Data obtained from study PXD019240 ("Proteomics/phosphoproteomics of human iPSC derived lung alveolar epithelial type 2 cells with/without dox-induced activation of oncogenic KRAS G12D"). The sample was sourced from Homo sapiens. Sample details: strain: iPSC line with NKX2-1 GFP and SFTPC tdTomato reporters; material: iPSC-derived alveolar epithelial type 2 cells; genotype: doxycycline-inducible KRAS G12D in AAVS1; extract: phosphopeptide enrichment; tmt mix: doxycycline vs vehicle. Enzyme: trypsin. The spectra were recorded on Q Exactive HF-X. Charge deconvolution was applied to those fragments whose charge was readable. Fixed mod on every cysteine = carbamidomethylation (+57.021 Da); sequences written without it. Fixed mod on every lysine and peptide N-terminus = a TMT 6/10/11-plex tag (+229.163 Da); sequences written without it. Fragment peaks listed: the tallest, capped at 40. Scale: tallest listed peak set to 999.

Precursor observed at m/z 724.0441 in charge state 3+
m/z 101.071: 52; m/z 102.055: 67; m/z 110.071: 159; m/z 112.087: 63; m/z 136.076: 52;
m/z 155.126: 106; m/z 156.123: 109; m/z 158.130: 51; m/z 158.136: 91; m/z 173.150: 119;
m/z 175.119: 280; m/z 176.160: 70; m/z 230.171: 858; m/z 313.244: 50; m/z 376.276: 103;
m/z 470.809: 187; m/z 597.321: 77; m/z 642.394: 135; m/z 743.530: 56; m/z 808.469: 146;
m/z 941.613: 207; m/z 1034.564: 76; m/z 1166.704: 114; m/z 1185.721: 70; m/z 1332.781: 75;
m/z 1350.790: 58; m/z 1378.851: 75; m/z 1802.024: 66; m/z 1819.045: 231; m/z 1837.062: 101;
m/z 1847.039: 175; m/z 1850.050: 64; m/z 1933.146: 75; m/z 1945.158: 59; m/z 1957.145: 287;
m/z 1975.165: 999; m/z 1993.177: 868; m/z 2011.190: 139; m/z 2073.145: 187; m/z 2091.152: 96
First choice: KRQS(+79.97)PEPS(+79.97)PVTLGR
How sure: 90%
Also possible: none found
Elemental formula: C82[13C]8H156N24[15N]2O31P2
Calculated monoisotopic mass: 2169.1114 Da
Precursor error: -0.4 ppm
Intensity explained: 30%
Cleavages seen: 3 of 13
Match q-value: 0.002
Species: Homo sapiens
Order not fixed by the main ion series: K1-R2, Q3-S8, P9-G13
Identified fragments:
101.071	imm(Q)
102.055	imm(E)
112.087	imm(R-17)
175.119	y1
230.171	tag ion
470.809	b4-98^2+
642.394	y6
743.530	b2
808.469	y8-98
1034.564	y10-98
1166.704	b6-98